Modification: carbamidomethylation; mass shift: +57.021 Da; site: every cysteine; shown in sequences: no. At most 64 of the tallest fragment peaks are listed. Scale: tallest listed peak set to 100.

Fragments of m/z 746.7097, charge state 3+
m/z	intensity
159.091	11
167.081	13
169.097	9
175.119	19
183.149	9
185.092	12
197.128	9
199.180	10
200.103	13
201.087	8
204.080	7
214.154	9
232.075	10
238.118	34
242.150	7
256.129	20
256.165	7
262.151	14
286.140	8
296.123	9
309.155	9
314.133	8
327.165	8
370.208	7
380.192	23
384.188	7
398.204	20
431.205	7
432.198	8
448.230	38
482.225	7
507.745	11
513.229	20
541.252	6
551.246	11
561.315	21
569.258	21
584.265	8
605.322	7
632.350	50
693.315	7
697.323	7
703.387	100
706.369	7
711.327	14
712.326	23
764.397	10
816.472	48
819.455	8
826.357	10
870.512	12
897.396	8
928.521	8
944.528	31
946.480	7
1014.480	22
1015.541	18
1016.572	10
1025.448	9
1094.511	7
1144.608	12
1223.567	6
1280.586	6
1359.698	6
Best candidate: AAPSAPSEPASGAEAQIAAIWSR, probability 99%
Mods: none | Calculated monoisotopic mass: 2237.1077 Da | Precursor error: -0.2 ppm | Matched intensity: 72% | Cleavages seen: 13 of 22 | Protein: Non-ribosomal peptide synthetase (SPO0847, Q5LV55) | Organism: Ruegeria pomeroyi | Stretches of unproven order: A1-S4, P6-E8, P9-A10, S11-A13, E14-A15
Fragment assignments:
703.39,y6
632.35,y5
816.47,y7
448.23,y3
238.12,APS-H2O internal
944.53,y8
380.19,b5-H2O
561.32,y4
569.26,PSAPSE internal
398.20,b5
256.13,APS internal
513.23,PASGAE internal
175.12,y1
262.15,y2
711.33,b8
200.10,AQ internal
167.08,PS-H2O internal
1144.61,y10
185.09,PS internal
159.09,immonium W
764.40,y15++
214.15,QI-CO internal
169.10,AP internal
296.12,PSE-H2O internal
309.16,b4-H2O
201.09,AE internal
327.17,b4
314.13,PSE internal
482.23,PSEPA internal
431.21,y3-NH3
242.15,QI internal
693.32,b8-H2O
1094.51,b13
370.21,a5
256.17,IAA internal
384.19,PASGA internal
1359.70,y13
Looks chimeric with: GIDVDIPRDQLVVITGLSGSGK, 3+, precursor 747.08. Ions: b3 286.14, y7 605.32, y8 706.37, y9 819.46

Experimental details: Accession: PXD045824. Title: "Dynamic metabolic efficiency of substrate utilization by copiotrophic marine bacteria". The study's record names Alteromonas macleodii and Ruegeria pomeroyi DSS-3. Recorded for this sample: strain: DSS-3; material: cells; medium: acetate. The protease here was trypsin. Mass spectrometer used: Orbitrap Fusion.